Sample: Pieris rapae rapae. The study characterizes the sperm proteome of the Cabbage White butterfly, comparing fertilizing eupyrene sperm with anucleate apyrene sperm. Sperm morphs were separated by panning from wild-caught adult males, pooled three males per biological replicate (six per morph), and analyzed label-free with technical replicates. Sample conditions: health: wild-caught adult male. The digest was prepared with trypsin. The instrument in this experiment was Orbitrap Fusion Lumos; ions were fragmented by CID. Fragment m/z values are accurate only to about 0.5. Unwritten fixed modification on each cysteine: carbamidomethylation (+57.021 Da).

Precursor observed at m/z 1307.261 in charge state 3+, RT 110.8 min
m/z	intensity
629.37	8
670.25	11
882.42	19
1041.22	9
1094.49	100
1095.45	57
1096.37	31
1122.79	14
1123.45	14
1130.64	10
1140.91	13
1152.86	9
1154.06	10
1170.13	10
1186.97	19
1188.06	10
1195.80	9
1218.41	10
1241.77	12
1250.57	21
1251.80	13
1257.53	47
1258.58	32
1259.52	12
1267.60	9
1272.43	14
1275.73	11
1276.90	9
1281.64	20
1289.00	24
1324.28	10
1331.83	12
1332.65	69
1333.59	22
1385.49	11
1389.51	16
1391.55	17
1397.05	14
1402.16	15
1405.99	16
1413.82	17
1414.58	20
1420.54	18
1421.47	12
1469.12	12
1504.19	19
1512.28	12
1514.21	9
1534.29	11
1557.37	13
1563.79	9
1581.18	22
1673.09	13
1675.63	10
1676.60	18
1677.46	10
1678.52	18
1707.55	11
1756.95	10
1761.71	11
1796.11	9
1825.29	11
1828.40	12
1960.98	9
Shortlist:
- EYLLACDFYEDQESPVADLLQYYPDPDPEISPK [0.90]
Modifications: only the fixed ones; Elemental formula: C178H255N37O61S; Intensity explained: 39%; Backbone bonds with an ion: 7 of 32; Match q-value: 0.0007; Stretches of unproven order: E1-E13, S14-V16, A17-Q21, P24-D25, P26-D27, P28-K33
Annotated peaks:
mz,ion
629.37,y11^2
670.25,y6
882.42,y8
1094.49,y10
1095.45,y10 M+1
1122.79,y20^2
1186.97,y21^2 or b20^2
1250.57,b21^2
1257.53,y11
1258.58,y11 M+1
1391.55,a11
1413.82,b23^2
1420.54,y12
1421.47,y12 M+1
1676.60,b13
1677.46,b13 M+1
1960.98,y17